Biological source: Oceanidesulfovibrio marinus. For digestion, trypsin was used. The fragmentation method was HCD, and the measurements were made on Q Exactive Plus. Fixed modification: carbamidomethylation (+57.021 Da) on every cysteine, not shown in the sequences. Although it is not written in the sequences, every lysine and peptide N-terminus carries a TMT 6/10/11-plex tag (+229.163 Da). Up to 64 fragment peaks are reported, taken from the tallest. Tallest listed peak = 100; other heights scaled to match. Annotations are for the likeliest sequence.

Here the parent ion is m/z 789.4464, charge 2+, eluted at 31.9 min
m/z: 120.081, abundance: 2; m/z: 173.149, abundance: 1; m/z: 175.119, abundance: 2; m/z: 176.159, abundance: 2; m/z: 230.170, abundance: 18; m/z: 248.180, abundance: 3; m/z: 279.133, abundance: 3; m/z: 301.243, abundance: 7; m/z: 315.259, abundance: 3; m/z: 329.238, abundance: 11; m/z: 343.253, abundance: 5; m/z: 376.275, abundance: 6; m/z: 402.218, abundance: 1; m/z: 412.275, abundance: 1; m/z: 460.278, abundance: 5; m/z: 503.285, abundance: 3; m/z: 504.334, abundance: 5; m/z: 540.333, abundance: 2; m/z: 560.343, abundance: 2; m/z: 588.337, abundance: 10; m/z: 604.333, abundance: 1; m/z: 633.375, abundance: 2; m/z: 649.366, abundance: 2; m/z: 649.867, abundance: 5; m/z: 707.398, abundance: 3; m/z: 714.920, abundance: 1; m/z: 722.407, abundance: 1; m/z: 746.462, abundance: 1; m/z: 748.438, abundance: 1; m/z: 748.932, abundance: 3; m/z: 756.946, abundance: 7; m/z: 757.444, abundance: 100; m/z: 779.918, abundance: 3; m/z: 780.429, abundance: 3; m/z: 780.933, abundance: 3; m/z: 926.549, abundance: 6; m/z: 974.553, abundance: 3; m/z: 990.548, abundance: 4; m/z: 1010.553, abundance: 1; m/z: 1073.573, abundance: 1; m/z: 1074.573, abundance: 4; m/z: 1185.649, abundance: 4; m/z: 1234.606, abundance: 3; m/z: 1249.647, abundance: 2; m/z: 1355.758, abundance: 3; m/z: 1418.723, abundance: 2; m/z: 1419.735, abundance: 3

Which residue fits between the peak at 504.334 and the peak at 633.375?
A gap of 129.041 fits glutamate (E), residue mass 129.043.

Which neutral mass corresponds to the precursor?
1576.878 Da, found by subtracting 1.00728 from the m/z and multiplying the difference by 2.

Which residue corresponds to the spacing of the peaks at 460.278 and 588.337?
With a residue mass of 128.059, glutamine (Q) matches the gap of 128.059.

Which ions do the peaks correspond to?
376.275,y1
504.334,y2
633.375,y3
746.462,y4
990.548,y6
1249.647,y8
329.238,b1
460.278,b2
588.337,b3
926.549,y6-CH4SO
1185.649,y8-CH4SO
1010.553,b7-CH4SO
301.243,a1
560.343,a3
757.444,precursor-CH4SO 2+
780.933,precursor-NH3 2+
230.170,tag ion

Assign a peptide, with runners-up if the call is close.
VMQPM[Oxidation]LEQK
Est. probability: 99%

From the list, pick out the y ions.
y1, y2, y3, y4, y6 and y8.

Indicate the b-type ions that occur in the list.
b1, b2 and b3.

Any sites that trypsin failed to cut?
Count: 0.